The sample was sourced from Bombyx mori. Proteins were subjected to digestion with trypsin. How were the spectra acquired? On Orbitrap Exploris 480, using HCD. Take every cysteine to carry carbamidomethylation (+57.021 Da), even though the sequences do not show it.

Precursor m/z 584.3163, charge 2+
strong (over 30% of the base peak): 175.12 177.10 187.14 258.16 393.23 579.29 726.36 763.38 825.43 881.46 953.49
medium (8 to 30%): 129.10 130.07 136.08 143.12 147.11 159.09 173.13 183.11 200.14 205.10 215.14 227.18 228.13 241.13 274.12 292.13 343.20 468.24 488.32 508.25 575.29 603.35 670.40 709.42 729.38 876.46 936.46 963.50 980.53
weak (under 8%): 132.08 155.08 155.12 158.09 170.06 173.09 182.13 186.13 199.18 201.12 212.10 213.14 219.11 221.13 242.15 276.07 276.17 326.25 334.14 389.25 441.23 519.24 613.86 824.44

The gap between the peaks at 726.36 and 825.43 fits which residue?
Observed 99.07, residue mass 99.07, matched to valine (V).

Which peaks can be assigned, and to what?
158.09: y1-NH3
175.12: y1
187.14: a2
200.14: int. QV-CO
215.14: b2
219.11: int. FA
228.13: int. QV
242.15: int. LQ
334.14: int. FAD
343.20: b3
393.23: y3
468.24: y8-H2O(2+)
508.25: y4
579.29: y5
726.36: y6
825.43: y7
936.46: y8-NH3
953.49: y8

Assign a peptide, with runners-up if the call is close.
1. TLQVFADAFR, 90%